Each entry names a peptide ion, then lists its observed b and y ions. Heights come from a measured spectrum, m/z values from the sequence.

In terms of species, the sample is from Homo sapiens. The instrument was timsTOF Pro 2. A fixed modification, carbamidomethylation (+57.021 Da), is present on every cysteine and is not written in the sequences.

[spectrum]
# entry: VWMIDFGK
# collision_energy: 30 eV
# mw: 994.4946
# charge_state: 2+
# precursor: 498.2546
m/z (Th)	int	label
286.155	0.57	b2
466.230	0.48	y4
579.314	0.40	y5
710.354	1.00	y6
896.433	0.50	y7

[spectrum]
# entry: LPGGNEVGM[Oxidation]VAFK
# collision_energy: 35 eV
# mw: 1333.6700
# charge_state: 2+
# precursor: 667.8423
m/z (Th)	int	label
268.166	0.11	b3
294.181	0.12	y2
365.218	0.17	y3
439.230	0.12	b5
464.287	0.31	y4
568.273	0.09	b6
611.322	0.16	y5
667.341	0.26	b7
668.344	1.00	y6
724.362	0.08	b8
767.412	0.13	y7
871.398	0.04	b9
896.455	0.17	y8
970.466	0.12	b10
1010.498	0.10	y9
1041.503	0.05	b11
1124.541	0.04	y11
1188.572	0.05	b12
1221.593	0.12	y12

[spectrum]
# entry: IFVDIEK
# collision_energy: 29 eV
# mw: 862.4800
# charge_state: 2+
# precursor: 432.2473
m/z (Th)	int	label
261.160	0.52	b2
276.155	0.69	y2
389.239	0.58	y3
475.255	0.48	b4
504.266	0.59	y4
603.335	1.00	y5
750.403	0.74	y6

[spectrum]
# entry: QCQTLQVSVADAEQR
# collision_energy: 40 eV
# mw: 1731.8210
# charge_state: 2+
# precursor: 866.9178
m/z (Th)	int	label
289.096	1.00	b2
303.178	0.55	y2
503.257	1.00	y4
631.287	0.53	b5
689.321	0.69	y6
858.414	0.50	b7
875.422	0.96	y8
974.490	0.46	y9
1102.549	0.24	y10
1215.633	0.43	y11

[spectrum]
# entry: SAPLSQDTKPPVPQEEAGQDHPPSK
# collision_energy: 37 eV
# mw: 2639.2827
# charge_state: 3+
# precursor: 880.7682
m/z (Th)	int	label
331.198	0.58	y3
369.213	0.40	b4
428.250	0.31	y4
456.245	0.43	b5
565.309	0.48	y5
611.327	0.59	b12(2+)
699.331	0.49	b7
710.329	0.75	y13(2+)
788.404	0.62	b15(2+)
856.916	0.46	y16(2+)
865.416	0.22	y8
888.444	0.40	b17(2+)
971.487	1.00	y18(2+)
1029.000	0.45	y19(2+)
1093.030	0.61	y20(2+)
1107.027	0.54	b21(2+)
1136.546	0.38	y21(2+)
1194.539	0.29	y11
1221.647	0.46	b12
1241.614	0.32	y23(2+)

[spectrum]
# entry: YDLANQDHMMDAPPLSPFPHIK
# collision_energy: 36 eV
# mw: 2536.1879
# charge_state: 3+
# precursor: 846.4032
m/z (Th)	int	label
279.098	0.25	b2
392.182	0.21	b3
413.235	0.22	y7(2+)
494.309	0.22	y4
566.829	1.00	y10(2+)
602.348	0.24	y11(2+)
641.377	0.15	y5
667.761	0.21	b11(2+)
703.279	0.18	b12(2+)
705.320	0.17	b6
738.430	0.32	y6
751.806	0.26	b13(2+)
800.332	0.27	b14(2+)
825.462	0.22	y7
856.874	0.19	b15(2+)
900.390	0.05	b16(2+)
938.546	0.16	y8
957.406	0.02	b8
1035.599	0.22	y9
1037.995	0.25	y18(2+)
1073.514	0.21	y19(2+)
1088.447	0.12	b9
1130.056	0.10	y20(2+)
1132.651	0.15	y10
1187.570	0.22	y21(2+)
1203.688	0.18	y11
1334.514	0.14	b11
1405.551	0.32	b12

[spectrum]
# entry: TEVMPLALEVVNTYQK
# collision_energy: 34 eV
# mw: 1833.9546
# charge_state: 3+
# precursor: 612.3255
m/z (Th)	int	label
330.166	0.63	b3
438.235	0.27	y3
461.206	0.48	b4
539.282	0.59	y4
558.259	0.43	b5
653.325	0.45	y5
671.343	0.23	b6
687.885	0.56	y12(2+)
742.380	0.90	b7
752.394	1.00	y6
753.405	0.52	y13(2+)
851.462	0.84	y7
855.464	0.42	b8
980.505	0.51	y8
984.507	0.20	b9
1093.589	0.19	y9

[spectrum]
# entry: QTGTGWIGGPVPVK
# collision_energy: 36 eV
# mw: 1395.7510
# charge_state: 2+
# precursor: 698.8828
m/z (Th)	int	label
230.114	0.26	b2
246.181	0.26	y2
343.234	0.40	y3
388.183	0.26	b4
442.302	0.17	y4
539.355	0.18	y5
596.377	0.24	y6
653.398	1.00	y7
744.367	0.21	b7
766.482	0.37	y8
801.389	0.23	b8
858.410	0.14	b9
952.561	0.10	y9
1009.583	0.29	y10
1054.532	0.17	b11
1110.631	0.07	y11
1167.652	0.10	y12
1268.700	0.07	y13

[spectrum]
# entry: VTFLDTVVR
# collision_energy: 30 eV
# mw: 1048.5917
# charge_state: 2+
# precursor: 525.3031
m/z (Th)	int	label
348.192	0.51	b3
474.303	0.32	y4
576.303	0.28	b5
589.330	0.74	y5
702.414	1.00	y6
849.483	0.25	y7
950.531	0.39	y8

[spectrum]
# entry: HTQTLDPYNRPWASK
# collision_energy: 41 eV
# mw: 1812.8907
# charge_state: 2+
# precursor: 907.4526
m/z (Th)	int	label
239.114	1.00	b2
581.304	0.51	b5
588.314	0.94	y5
696.331	0.57	b6
1118.574	0.67	y9
1346.685	0.57	y11

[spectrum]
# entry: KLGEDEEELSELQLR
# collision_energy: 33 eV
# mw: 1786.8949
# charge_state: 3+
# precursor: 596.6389
m/z (Th)	int	label
329.698	0.70	y5(2+)
336.664	1.00	b6(2+)
373.214	0.20	y6(2+)
416.262	0.29	y3
529.346	0.47	y4
543.277	0.17	b5
630.286	0.45	b11(2+)
658.388	0.83	y5
672.320	0.35	b6
745.420	0.74	y6
801.362	0.19	b7
830.407	0.30	y14(2+)
858.504	0.11	y7
930.405	0.44	b8
987.547	0.18	y8
1043.489	0.28	b9

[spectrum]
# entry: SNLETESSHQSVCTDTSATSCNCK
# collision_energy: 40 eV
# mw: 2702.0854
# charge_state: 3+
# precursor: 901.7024
m/z (Th)	int	label
315.166	0.56	b3
444.209	0.46	b4
668.249	0.81	y5
674.299	1.00	b6
769.297	0.54	y6
840.334	0.46	y7
848.363	0.82	b8
888.871	0.86	b16(2+)
927.366	0.24	y8
928.372	0.40	y16(2+)
1018.429	0.73	b19(2+)
1079.925	0.85	y19(2+)
1130.449	0.23	y20(2+)
1143.441	0.52	y10
1251.512	0.76	y22(2+)
1299.581	0.27	b12